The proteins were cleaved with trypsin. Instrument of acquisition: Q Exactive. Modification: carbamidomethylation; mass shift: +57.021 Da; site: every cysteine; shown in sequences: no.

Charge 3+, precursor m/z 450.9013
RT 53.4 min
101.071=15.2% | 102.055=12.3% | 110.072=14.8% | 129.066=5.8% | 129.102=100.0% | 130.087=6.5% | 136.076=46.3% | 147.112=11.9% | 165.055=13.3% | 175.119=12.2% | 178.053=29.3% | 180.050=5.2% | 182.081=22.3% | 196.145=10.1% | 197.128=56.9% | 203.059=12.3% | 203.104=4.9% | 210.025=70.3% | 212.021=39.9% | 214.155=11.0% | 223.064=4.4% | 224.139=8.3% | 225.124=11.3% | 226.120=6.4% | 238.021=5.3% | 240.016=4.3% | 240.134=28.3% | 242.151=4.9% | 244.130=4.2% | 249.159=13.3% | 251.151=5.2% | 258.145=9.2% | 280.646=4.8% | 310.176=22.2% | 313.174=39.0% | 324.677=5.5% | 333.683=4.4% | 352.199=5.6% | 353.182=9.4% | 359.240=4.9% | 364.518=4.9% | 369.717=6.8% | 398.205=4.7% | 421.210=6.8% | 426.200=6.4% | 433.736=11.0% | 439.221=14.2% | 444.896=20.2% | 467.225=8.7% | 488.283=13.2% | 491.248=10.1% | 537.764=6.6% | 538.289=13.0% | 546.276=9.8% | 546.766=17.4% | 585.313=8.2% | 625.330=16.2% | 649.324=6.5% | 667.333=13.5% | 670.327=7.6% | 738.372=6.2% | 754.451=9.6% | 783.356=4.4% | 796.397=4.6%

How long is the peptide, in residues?
Length: 11 residues.

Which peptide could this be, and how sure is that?
QLQDKAEVEKY
ID confidence: very strong, 99%
Alternative assignments: -

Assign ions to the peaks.
ion	m/z
a(1)	101.071
immonium E	102.055
immonium Y	136.076
y(1)	182.081
a(2)	214.155
b(2)-H2O	224.139
b(2)-NH3	225.124
b(2)	242.151
y(2)	310.176
b(6)-H2O++	333.683
b(3)-H2O	352.199
b(3)-NH3	353.182
b(7)-H2O++	398.205
y(3)-H2O	421.210
y(7)++	433.736
y(3)	439.221
p-H2O+++	444.896
b(4)-H2O	467.225
y(8)++	491.248
y(4)	538.289
y(9)-H2O++	546.276
y(9)-NH3++	546.766
b(10)++	585.313
y(5)-H2O	649.324
y(5)	667.333
y(6)	738.372
b(7)-NH3	796.397